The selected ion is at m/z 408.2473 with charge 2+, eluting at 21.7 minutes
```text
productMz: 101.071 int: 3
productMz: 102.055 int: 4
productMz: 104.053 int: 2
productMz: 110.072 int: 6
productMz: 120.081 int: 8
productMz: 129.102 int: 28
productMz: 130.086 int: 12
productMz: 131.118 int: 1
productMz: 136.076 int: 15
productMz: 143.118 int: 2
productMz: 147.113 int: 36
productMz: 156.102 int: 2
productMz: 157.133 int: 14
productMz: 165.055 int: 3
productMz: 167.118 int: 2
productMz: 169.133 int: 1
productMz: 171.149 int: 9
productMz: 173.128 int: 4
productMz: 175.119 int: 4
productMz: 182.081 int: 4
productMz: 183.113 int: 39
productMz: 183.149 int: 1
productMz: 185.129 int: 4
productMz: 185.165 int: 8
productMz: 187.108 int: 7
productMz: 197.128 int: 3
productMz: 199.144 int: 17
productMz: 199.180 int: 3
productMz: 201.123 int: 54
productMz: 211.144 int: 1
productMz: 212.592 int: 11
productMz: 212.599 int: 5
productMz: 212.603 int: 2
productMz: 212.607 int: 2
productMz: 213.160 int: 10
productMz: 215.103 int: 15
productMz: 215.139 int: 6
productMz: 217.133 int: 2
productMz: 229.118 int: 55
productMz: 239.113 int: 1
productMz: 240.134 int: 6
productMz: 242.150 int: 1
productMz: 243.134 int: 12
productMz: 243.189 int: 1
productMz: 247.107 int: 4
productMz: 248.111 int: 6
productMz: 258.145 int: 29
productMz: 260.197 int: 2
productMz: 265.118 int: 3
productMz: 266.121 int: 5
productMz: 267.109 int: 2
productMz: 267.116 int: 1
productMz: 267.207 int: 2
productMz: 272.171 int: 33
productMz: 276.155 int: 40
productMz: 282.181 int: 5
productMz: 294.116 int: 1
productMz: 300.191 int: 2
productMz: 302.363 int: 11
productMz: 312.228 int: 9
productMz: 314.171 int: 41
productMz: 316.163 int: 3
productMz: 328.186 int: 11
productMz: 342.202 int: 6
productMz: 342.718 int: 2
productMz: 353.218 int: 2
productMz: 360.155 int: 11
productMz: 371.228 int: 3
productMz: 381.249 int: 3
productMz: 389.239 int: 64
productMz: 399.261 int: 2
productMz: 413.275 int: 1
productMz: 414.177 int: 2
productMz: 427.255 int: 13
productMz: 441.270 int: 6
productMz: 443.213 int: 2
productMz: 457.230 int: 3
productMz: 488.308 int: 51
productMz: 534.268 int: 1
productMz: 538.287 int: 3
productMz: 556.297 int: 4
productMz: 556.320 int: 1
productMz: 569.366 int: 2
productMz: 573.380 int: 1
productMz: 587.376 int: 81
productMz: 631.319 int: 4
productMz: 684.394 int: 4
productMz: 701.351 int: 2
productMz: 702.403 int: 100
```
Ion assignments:
mz,ion
147.113,y1 +K
276.155,y2 +E
389.239,y3 +L
488.308,y4 +V
587.376,y5 +V
702.403,y6 +D
229.118,b2 +LD
328.186,b3 +V
427.255,b4 +V
129.102,y1-H2O
130.086,y1-NH3
258.145,y2-H2O
371.228,y3-H2O
569.366,y5-H2O
684.394,y6-H2O
201.123,a2
300.191,a3
399.261,a4
171.149,int. VV-CO
185.165,int. VL-CO
187.108,int. DV-CO
199.144,int. VV
213.160,int. VL
215.103,int. DV
215.139,int. LE-CO
243.134,int. LE
312.228,int. VVL
314.171,int. DVV
342.202,int. VLE
441.270,int. VVLE
102.055,immonium E
Proposed peptide: LDVVLEK [0.99]
PTMs: none | Elemental formula: C37H66N8O12 | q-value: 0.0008 | Neutral mass: 814.480 Da | Residues the ladder does not order: none

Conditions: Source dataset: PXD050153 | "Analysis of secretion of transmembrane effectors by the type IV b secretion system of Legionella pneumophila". The sample was prepared from Legionella pneumophila. The protease here was trypsin. Acquisition details: instrument Q Exactive, fragmentation HCD.